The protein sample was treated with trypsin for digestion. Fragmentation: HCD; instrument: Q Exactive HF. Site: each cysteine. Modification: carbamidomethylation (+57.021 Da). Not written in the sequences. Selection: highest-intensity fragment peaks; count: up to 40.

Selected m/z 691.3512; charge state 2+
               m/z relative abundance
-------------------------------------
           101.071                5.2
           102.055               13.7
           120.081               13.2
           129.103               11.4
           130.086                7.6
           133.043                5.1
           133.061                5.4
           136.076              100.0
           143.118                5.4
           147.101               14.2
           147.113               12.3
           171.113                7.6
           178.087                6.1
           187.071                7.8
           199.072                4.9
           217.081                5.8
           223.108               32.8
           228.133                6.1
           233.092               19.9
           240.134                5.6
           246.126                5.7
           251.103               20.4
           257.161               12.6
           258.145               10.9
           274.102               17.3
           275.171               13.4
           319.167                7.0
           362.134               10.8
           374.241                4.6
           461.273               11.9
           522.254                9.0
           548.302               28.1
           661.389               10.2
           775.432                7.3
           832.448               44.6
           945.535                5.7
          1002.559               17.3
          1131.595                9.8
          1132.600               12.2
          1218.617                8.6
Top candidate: YSEGLGNISSVQK - 0.99
Mods: none
Formula: C59H96N16O22
Calculated monoisotopic mass: 1380.6885 Da
Bond coverage: 11 of 12
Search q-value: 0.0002
Observed mass: 1380.688 Da
Specificity: one end was not made by the enzyme
Ion assignments:
ion	m/z
imm Q	101.071
imm E	102.055
y1-18	129.103
y1-17	130.086
imm Y	136.076
GL-28 internal	143.118
y1	147.113
GL internal	171.113
EG internal	187.071
SE-18 internal	199.072
SE internal	217.081
a2	223.108
NI internal	228.133
b2-18	233.092
b2	251.103
y2-18	257.161
y2-17	258.145
SEG internal	274.102
y2	275.171
b3-18	362.134
y3	374.241
y4	461.273
y5	548.302
y6	661.389
y7	775.432
y8	832.448
y9	945.535
y10	1002.559
y11	1131.595
y11 iso1	1132.600